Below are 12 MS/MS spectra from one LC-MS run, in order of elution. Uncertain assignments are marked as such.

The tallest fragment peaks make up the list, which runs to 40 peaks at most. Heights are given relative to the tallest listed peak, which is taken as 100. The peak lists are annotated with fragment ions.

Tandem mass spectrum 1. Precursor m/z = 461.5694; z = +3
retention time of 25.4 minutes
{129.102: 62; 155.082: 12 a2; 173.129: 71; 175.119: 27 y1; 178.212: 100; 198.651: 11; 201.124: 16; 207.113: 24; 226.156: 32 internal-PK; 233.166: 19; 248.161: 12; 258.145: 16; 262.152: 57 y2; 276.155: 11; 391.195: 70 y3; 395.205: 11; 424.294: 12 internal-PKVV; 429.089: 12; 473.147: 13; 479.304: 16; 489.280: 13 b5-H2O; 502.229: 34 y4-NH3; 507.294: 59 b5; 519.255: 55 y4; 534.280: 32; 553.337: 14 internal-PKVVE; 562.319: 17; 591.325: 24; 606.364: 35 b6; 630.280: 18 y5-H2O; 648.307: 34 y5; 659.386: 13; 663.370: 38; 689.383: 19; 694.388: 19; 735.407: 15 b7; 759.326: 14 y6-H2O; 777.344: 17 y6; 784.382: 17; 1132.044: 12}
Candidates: {"(pyro)-EAPKVVEEQESR": "65%"}

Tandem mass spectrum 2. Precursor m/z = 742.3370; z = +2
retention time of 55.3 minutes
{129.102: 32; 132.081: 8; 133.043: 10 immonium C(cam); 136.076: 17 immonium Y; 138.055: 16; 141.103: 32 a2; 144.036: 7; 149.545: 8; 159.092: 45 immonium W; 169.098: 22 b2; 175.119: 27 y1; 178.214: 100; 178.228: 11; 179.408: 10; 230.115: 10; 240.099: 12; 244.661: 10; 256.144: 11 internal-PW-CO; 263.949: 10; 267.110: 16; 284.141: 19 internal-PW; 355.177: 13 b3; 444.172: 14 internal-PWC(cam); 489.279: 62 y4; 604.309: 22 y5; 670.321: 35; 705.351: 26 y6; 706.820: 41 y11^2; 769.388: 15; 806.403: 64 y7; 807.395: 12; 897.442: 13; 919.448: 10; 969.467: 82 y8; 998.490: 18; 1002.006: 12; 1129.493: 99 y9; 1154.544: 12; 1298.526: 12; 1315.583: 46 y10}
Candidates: {"APWC(cam)YTTN(deam)SQVR": "99%"}

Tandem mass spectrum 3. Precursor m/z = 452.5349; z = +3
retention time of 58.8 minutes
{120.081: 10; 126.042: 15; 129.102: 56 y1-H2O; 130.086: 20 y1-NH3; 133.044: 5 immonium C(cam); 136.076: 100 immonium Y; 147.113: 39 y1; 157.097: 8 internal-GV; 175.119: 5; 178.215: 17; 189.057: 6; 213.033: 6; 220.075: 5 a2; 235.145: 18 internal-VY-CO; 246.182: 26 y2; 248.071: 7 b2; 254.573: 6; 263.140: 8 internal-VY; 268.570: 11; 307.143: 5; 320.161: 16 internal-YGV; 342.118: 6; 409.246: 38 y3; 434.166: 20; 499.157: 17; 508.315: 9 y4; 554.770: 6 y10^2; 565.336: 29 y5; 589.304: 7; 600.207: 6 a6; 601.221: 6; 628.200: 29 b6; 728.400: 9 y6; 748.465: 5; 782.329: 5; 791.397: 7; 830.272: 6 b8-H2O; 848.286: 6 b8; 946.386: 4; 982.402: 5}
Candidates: {"SC(cam)GVAEYGVYVK with an aluminium ion in place of three protons (+23.958 Da); the site is not settled": "90%"}

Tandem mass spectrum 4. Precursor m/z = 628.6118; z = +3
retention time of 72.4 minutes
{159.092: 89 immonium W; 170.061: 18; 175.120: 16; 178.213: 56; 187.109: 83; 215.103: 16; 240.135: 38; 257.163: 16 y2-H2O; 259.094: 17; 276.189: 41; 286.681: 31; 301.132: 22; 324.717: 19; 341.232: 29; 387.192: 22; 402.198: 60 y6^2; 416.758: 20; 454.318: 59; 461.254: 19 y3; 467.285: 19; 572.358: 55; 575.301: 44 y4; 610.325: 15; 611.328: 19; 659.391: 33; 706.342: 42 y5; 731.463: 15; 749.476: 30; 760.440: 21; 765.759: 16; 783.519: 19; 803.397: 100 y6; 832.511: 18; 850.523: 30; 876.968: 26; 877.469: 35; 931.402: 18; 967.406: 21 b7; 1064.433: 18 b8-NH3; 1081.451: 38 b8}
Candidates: {"WTYHYSENPMNWQK": "90%"}

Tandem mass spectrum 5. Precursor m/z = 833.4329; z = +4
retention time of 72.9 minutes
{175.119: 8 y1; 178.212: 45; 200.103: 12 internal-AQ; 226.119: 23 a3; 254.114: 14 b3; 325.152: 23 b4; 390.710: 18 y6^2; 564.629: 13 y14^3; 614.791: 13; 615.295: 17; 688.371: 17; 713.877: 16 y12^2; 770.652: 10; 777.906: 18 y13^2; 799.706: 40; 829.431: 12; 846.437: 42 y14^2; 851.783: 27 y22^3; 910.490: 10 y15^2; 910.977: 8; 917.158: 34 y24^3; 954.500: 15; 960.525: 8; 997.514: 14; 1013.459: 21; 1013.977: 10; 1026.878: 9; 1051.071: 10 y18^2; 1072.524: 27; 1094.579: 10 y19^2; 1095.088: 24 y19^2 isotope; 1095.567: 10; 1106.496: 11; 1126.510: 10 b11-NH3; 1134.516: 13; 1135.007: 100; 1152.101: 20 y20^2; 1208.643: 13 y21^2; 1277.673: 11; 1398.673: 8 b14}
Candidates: {"N(-nh3)GVAQEPVHLDSPAIKHQFLLTGDTQGRYR": "70%"}

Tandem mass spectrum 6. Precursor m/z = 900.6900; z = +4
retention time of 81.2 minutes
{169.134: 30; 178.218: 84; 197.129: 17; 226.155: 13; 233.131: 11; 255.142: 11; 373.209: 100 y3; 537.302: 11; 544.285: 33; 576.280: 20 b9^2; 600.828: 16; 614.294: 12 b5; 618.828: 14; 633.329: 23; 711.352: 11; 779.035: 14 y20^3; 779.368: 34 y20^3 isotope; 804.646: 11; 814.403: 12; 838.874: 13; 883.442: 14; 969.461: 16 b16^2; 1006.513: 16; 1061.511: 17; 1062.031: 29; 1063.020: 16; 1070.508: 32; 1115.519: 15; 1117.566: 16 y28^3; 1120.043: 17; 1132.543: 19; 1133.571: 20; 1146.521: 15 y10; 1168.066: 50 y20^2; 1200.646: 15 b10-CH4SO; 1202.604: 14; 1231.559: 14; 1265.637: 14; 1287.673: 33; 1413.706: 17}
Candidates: {"FTDHLKYVM(ox)LPVADQYNC(cam)IKHYEGSTVPEK with an M+1 precursor": "60%"}

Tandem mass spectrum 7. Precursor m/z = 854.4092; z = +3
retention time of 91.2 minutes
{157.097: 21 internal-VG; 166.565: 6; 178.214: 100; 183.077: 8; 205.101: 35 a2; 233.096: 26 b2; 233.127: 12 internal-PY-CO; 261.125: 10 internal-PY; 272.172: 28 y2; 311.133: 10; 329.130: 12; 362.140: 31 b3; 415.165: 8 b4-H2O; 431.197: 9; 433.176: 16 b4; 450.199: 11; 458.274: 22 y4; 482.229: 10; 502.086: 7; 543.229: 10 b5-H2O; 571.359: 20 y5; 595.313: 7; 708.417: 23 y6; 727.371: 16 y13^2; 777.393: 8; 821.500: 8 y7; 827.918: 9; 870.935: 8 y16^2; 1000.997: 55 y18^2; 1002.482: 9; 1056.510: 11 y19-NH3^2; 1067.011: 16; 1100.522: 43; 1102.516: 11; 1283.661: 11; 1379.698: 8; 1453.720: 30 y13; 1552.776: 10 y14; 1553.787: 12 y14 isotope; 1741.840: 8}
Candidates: {"TMEAQPYSTVGN(-nh3)SNNYLHLSVPR": "25%", "TMEAQPYSTVGNSN(-nh3)NYLHLSVPR": "25%", "TMEAQPYSTVGNSNN(-nh3)YLHLSVPR": "25%"}

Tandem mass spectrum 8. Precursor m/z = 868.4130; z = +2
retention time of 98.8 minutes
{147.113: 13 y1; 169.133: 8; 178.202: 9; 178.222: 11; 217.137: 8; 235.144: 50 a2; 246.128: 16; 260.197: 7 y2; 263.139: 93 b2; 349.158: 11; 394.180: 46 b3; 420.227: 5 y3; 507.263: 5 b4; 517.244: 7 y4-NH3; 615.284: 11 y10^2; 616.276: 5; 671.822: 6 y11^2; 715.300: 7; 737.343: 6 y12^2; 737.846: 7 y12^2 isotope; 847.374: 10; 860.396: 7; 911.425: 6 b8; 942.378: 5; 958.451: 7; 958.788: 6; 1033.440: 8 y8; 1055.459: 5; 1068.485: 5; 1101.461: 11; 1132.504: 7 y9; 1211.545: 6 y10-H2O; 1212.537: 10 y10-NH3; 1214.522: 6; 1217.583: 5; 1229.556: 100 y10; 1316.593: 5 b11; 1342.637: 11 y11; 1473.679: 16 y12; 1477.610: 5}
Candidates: {"YVMLPVADQYNC(cam)IK, carrying a sodium ion in place of a proton (+21.982 Da) at an undetermined site": "90%"}

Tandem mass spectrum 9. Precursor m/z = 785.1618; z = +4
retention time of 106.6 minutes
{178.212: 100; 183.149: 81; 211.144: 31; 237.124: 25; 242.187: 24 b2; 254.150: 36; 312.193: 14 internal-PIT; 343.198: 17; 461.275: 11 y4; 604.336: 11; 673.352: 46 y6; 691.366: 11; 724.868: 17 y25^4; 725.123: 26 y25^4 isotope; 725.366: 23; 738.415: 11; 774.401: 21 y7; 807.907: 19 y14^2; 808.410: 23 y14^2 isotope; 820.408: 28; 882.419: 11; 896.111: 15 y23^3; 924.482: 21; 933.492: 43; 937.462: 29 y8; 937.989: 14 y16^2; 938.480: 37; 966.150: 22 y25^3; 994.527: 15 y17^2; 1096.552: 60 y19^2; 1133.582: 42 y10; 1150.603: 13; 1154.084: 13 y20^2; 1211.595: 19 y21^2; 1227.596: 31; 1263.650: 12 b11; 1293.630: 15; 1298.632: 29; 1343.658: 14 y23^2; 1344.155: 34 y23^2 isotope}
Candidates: {"KIPITYDN(deam)GFLFIHTDKPVYTPDQSVK": "95%"}

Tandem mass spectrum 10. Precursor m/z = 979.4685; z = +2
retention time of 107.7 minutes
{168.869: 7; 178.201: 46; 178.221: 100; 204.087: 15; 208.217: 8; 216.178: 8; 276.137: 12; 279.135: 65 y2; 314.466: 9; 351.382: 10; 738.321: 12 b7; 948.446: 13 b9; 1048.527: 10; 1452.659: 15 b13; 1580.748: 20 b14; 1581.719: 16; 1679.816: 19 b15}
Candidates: {"TSNNPHSPIVEEFQVPY": "90%"}

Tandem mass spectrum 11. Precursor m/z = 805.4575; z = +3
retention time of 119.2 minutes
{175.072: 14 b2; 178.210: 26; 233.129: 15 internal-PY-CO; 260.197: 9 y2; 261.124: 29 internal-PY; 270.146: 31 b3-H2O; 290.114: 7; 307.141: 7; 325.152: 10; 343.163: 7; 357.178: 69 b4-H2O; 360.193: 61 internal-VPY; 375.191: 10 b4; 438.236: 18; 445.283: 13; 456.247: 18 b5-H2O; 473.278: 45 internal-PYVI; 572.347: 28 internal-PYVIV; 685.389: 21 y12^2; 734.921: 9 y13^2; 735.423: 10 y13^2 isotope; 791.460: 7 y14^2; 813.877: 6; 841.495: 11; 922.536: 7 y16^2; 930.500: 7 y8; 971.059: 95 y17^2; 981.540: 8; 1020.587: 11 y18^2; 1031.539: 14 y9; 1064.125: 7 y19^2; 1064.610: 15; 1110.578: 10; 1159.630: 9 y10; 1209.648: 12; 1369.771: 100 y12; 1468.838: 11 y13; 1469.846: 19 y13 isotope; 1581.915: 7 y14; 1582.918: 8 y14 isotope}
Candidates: {"SSLSVPYVIVPLKTGQQEVEVK(me)": "35%", "SSLSVPYVIVPLKTGQQE(me)VEVK": "25%", "SSLSVPYVIVPLKTGQQEVE(me)VK": "25%"}

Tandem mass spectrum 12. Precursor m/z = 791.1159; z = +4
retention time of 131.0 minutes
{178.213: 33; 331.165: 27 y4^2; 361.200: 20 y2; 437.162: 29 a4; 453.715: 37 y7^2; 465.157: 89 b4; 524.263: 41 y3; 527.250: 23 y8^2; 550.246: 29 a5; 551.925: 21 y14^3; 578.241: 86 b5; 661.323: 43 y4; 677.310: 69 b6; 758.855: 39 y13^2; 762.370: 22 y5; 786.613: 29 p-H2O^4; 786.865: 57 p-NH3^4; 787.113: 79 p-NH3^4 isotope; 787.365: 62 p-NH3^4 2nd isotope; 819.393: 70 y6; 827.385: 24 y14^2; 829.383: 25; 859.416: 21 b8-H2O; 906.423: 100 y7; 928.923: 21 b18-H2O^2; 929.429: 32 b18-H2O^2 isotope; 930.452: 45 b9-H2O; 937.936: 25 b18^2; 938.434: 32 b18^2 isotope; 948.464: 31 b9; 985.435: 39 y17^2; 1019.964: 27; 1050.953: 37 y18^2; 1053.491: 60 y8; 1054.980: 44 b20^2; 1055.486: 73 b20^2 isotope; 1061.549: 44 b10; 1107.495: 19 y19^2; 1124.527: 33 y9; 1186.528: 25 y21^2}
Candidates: {"C(pyrocam)SPHLVLSALMSDNHGATYAFSGTHYWR": "70%"}

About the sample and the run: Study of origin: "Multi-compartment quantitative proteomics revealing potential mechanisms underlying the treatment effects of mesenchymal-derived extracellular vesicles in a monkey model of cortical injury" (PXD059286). Species sampled: Macaca mulatta. Conditions of this sample: material: depleted plasma; health: cortical injury of primary motor cortex; time: 14 days after injury (before second infusion). The peptides come from proteins digested with trypsin. The instrument in this experiment was Orbitrap Fusion Lumos; ions were fragmented by HCD.